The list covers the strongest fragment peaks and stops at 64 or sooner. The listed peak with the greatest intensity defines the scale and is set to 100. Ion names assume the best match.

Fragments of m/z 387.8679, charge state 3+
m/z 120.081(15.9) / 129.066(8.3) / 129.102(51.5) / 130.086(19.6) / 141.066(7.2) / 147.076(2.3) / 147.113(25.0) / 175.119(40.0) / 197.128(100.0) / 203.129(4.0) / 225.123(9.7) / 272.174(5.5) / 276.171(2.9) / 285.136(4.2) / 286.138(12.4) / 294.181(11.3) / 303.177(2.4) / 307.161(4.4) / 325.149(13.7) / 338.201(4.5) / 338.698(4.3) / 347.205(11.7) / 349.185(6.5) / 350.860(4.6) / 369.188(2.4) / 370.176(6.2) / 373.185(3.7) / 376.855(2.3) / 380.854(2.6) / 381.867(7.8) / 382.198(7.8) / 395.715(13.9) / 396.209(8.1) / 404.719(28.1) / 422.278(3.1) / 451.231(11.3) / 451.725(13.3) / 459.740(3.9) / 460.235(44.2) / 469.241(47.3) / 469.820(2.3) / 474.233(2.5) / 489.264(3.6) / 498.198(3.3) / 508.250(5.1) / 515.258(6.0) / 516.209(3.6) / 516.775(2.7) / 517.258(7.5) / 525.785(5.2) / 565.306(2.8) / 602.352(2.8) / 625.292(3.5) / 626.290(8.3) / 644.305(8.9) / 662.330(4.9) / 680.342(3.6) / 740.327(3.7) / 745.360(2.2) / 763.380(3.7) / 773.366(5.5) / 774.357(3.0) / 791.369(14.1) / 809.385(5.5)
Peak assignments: immonium F at 120.08, y1-H2O at 129.10, y1-NH3 at 130.09, y1 at 147.11, y3-NH3(2+) at 203.13, b2-H2O at 225.12, y2-H2O at 276.17, y2 at 294.18, y7(3+) at 307.16, y5-H2O(2+) at 338.20, y5-NH3(2+) at 338.70, y5(2+) at 347.21, p-H2O(3+) at 381.87, p-NH3(3+) at 382.20, y6-H2O(2+) at 395.72, y6-NH3(2+) at 396.21, y6(2+) at 404.72, y3 at 422.28, y7-H2O(2+) at 451.23, y7-NH3(2+) at 451.73, y7(2+) at 460.24, b8(2+) at 508.25, internal DRDK at 515.26, y8(2+) at 516.78, b5 at 625.29, b6 at 740.33
First choice: ELQ[Ammonia-loss]DRDKFK
Probability correct: 0.75
Next best: another sequence or form (0.25)
Measured neutral mass: 1160.582 Da

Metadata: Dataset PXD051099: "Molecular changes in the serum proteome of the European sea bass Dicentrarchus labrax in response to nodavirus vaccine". Biological source: Dicentrarchus labrax. Conditions of this sample: material: blood serum. Enzyme used for proteolysis: trypsin. The experiment used Orbitrap Exploris 480 as its mass spectrometer.